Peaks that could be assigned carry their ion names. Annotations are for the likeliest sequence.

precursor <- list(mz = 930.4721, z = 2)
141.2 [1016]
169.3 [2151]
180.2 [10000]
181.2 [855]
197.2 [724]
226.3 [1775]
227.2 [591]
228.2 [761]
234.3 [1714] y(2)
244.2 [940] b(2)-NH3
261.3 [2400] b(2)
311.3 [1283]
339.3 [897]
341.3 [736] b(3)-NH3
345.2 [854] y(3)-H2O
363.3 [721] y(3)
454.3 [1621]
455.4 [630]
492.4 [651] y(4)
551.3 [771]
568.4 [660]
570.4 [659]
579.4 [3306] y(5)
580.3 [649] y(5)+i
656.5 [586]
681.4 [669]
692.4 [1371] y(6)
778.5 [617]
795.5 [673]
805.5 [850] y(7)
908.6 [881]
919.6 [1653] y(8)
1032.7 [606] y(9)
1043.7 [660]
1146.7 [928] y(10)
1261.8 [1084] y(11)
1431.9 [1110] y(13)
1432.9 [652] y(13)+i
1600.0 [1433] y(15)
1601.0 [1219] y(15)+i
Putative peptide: LM[+15.9949]PAGLDNLNLISEESK, probability 0.99
PTMs: oxidation on M2 | Elemental formula: C79H134N20O29S | Calculated monoisotopic mass: 1858.9346 Da | Precursor error: -2.7 ppm | Cleavages seen: 12 of 16 | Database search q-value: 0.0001 | From protein: Uncharacterized protein LOC409713 isoform X1 (LOC409713, A0A7M7M1B6) | Neutral mass: 1858.930 Da | Residues whose order the peaks leave open: L1-M2, P3-A4, G5-L6, S16-K17

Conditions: Sample species: Apis mellifera. Sample details: material: hemocytes; extract: cell-surface tryptic shaving peptides. The digesting enzyme was trypsin. Instrument used: Orbitrap Exploris 240. Fragmentation used: HCD. Expect fragment mass errors of up to 0.5 m/z.